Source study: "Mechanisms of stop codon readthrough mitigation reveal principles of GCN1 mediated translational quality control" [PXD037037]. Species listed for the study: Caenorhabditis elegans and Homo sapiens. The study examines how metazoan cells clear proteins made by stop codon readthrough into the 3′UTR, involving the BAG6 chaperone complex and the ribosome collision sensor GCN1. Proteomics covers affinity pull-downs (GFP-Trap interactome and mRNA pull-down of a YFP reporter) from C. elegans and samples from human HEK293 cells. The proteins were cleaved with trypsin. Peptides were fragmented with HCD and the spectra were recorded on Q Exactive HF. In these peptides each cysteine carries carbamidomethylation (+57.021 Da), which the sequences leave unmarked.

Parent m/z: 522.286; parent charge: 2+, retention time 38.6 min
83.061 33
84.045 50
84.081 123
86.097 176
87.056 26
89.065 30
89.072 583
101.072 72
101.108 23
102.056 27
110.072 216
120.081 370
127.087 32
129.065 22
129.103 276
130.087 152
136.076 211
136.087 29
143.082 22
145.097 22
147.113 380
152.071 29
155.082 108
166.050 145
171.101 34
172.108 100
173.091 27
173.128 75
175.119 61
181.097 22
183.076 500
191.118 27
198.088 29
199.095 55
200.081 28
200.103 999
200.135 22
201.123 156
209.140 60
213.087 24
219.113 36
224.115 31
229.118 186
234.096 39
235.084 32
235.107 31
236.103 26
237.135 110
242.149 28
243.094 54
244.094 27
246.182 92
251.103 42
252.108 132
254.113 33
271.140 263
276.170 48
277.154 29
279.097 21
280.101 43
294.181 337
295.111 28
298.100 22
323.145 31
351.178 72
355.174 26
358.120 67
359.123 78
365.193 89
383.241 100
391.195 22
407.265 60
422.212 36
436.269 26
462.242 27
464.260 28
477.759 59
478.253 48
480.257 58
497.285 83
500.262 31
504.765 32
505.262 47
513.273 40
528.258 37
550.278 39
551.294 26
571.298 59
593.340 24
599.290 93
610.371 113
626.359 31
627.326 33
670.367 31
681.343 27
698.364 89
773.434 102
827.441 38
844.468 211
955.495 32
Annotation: none made
Suggested sequence: unassigned
Neutral mass: 1042.557 Da